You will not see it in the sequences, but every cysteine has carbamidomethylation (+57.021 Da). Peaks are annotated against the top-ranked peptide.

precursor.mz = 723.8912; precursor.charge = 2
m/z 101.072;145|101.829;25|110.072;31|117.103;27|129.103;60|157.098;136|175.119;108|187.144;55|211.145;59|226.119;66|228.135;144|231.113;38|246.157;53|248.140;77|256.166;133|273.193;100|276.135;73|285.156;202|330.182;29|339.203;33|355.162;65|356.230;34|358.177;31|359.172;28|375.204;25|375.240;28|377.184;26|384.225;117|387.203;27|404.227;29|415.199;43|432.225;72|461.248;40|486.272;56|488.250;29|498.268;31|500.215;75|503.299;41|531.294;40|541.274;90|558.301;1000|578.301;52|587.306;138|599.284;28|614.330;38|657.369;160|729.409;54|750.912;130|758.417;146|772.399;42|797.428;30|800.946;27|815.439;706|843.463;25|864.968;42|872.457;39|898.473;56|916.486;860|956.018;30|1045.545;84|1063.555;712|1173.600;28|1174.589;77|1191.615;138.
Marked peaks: 101.072 is immonium Q, 129.103 is a2, 157.098 is b2, 175.119 is y1, 228.135 is internal VQ, 248.140 is internal QF-CO, 256.166 is b3, 276.135 is internal QF, 285.156 is internal GVQ, 330.182 is y3-NH3, 356.230 is a4, 359.172 is internal QFT-H2O, 375.204 is internal VQF, 377.184 is internal QFT, 384.225 is b4, 387.203 is y4-NH3, 404.227 is y4, 432.225 is internal GVQF, 461.248 is y5, 503.299 is a5, 531.294 is b5, 541.274 is y6-NH3, 558.301 is y6, 587.306 is y12-H2O++, 614.330 is b6-H2O, 657.369 is y7, 758.417 is y8, 772.399 is b8-H2O, 797.428 is y9-H2O, 815.439 is y9, 872.457 is b9-NH3, 898.473 is y10-H2O, 916.486 is y10, 1045.545 is y11-H2O, 1063.555 is y11, 1173.600 is y12-H2O, 1174.589 is y12-NH3, 1191.615 is y12
Call: VGVQFTGTVPGGATR [99%]
Calculated mass: 1445.7627 Da
Matched intensity: 83%
Protein: Uncharacterized protein (NITINOP_1487, A0A0S4KTJ8)
Neutral mass: 1445.768 Da
Order not shown by the fragments: V1-G2, G12-T14

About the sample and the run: Derived from Candidatus Nitrospira inopinata. Enzyme: trypsin. Precursors were fragmented using HCD; instrument: Q Exactive HF.